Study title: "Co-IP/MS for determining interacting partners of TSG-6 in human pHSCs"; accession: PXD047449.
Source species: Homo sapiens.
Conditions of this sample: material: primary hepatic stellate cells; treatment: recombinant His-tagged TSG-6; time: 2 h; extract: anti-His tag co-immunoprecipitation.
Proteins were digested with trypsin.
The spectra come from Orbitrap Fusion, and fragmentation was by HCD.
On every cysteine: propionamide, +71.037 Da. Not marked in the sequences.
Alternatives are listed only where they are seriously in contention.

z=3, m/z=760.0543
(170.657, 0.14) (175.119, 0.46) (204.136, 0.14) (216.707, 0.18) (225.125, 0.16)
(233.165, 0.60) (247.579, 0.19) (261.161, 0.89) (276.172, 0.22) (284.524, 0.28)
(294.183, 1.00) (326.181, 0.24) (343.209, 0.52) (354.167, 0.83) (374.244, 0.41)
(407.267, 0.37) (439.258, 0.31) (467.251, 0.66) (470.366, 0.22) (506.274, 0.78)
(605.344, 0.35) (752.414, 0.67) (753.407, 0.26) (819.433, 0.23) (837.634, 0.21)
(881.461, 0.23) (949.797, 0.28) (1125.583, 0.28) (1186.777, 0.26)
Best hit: LFILSSSSGDFAATEFVYPAR (90%)
Chemical formula: C106H156N24O32; Monoisotopic mass: 2277.1317 Da; Precursor error: +4.1 ppm; Explained intensity: 45%; Bonds covered: 8 of 20; Protein: Supervillin (SVIL, O95425); Taxon: Homo sapiens; Measured neutral mass: 2277.141 Da; Stretches of unproven order: L1-F2, L4-T14, P19-A20
What each peak is: 261.16: b2 | 506.27: y4 | 752.41: y6 | 233.17: a2 | 343.21: y3 | 175.12: y1 | 374.24: b3 | 605.34: y5 | 326.18: y3-NH3 | 881.46: y7